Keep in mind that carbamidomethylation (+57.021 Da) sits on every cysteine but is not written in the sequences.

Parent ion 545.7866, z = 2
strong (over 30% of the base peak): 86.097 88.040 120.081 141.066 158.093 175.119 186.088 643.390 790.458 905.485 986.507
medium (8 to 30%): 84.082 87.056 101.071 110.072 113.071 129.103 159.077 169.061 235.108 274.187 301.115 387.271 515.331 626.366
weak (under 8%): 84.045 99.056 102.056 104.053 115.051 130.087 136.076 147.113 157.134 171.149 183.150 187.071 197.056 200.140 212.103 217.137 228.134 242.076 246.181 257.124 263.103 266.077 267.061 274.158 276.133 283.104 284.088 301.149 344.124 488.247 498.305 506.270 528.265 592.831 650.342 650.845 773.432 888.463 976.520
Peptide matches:
1. NADFQQLVR - 0.99
Modified residues: none; Chemical formula: C47H75N15O15; Calculated monoisotopic mass: 1089.5567 Da; Mass error: +1.8 ppm; Explained intensity: 76%; Backbone bonds with an ion: 8 of 8; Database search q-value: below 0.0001; Protein: Elongation factor Ts (tsf, A1B8E8); Protein's organism: Paracoccus denitrificans; Observed mass: 1089.559 Da; Stretches of unproven order: none
Interpreted peaks: 175.119 y1; 274.187 y2; 387.271 y3; 515.331 y4; 643.390 y5; 790.458 y6; 905.485 y7; 976.520 y8; 186.088 b2; 301.115 b3; 498.305 y4-17; 626.366 y5-17; 773.432 y6-17; 888.463 y7-17; 169.061 b2-17; 283.104 b3-18; 284.088 b3-17; 87.056 a1; 158.093 a2; 159.077 int AD-28; 187.071 int AD; 235.108 int DF-28; 257.124 int QQ; 263.103 int DF; 276.133 int FQ; 84.045 Q-17 immonium; 86.097 L/I immonium; 88.040 D immonium; 101.071 Q immonium; 120.081 F immonium

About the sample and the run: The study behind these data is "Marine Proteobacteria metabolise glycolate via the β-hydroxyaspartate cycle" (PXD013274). The analysed material came from Paracoccus denitrificans PD1222. Sample conditions: strain: PD1222; material: cells; time: mid-exponential phase; extract: SDS lysate, tryptic peptides (SP3). Digest: trypsin. Note that the instrument was Q Exactive.